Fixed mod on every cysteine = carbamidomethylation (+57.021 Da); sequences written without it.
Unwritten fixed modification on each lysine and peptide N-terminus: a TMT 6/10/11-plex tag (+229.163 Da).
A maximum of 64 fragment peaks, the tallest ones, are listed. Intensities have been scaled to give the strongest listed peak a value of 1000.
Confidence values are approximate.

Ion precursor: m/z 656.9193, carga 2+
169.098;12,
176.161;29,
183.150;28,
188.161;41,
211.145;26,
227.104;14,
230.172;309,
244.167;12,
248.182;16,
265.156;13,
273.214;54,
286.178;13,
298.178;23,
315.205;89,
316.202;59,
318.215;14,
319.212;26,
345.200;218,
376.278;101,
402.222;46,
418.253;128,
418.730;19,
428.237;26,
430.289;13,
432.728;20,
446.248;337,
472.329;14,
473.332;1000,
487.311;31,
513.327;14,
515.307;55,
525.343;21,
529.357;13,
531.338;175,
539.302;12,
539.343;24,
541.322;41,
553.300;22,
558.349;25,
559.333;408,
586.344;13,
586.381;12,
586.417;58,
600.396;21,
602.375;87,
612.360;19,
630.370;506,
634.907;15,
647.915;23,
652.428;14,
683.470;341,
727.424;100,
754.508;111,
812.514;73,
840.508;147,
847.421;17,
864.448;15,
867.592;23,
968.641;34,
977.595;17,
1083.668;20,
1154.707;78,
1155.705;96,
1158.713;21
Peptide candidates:
- DTLAPLPK [near certain, 99%]
PTMs: only the fixed ones
Share of listed intensity explained: 80%
Protein: Periplasmic solute binding protein (Dhaf_0042, B8FY06)
Species: Desulfitobacterium hafniense
Order taken from the database: none
What each peak is: 169.098 int. AP; 183.150 int. PL-CO; 211.145 int. PL; 230.172 intact tag; 286.178 int. TLA; 345.200 b1; 376.278 y1; 418.253 a2; 428.237 b2-H2O; 446.248 b2; 473.332 y2; 531.338 a3; 541.322 b3-H2O; 559.333 b3; 586.417 y3; 602.375 a4; 612.360 b4-H2O; 630.370 b4; 647.915 parent-H2O(2+); 683.470 y4; 727.424 b5; 754.508 y5; 812.514 a6; 840.508 b6; 867.592 y6; 968.641 y7

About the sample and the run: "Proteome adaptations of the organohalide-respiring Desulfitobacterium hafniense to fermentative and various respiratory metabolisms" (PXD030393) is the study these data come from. This sample is of Desulfitobacterium hafniense DCB-2 origin. Experimental condition: strain: DCB-2; material: cells; extract: OFF-Gel peptide fraction; fraction: 07. Protease for the digest: trypsin. MS/MS on Orbitrap Fusion Lumos, fragmentation by HCD.